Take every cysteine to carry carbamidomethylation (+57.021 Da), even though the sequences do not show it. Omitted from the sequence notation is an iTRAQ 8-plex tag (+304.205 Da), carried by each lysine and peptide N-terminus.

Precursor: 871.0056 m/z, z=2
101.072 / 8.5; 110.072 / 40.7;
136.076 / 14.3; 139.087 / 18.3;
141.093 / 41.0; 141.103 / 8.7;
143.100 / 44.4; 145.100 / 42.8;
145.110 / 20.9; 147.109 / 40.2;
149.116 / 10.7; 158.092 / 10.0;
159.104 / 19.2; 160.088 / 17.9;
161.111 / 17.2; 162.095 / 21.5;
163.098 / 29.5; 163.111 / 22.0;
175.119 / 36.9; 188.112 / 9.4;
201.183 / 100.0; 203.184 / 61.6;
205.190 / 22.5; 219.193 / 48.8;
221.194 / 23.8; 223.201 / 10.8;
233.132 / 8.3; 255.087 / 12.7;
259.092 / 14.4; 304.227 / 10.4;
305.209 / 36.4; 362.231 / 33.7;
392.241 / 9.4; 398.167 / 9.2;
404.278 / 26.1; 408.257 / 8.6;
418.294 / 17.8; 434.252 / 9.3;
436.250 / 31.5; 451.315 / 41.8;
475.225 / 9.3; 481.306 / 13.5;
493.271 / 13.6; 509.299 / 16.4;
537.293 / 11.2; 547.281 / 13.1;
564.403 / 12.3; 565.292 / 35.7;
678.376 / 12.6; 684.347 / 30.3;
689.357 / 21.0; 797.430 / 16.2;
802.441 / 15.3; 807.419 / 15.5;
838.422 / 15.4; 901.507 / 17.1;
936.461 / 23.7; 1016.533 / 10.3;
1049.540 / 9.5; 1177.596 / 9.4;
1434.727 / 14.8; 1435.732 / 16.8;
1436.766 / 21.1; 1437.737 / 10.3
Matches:
#1 MELQ[Deamidated]EIQLK (confidence 50%)
#2 MEIQ[Deamidated]EIQLK (confidence 50%)
These differ only by I and L, which have the same mass.
Observed mass: 1739.997 Da
Annotation for the first candidate: 451.315 -> y1, 564.403 -> y2, 436.250 -> b1, 565.292 -> b2, 678.376 -> b3, 807.419 -> b4, 936.461 -> b5, 1049.540 -> b6, 1177.596 -> b7, 547.281 -> b2-H2O, 408.257 -> a1, 537.293 -> a2, 101.072 -> imm Q, 305.209 -> intact tag

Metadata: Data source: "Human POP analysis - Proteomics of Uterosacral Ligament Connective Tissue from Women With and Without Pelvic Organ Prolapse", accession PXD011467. Sample organism: Homo sapiens. Sample details: material: uterosacral ligament connective tissue. Digestion enzyme: trypsin. Instrument: Q Exactive.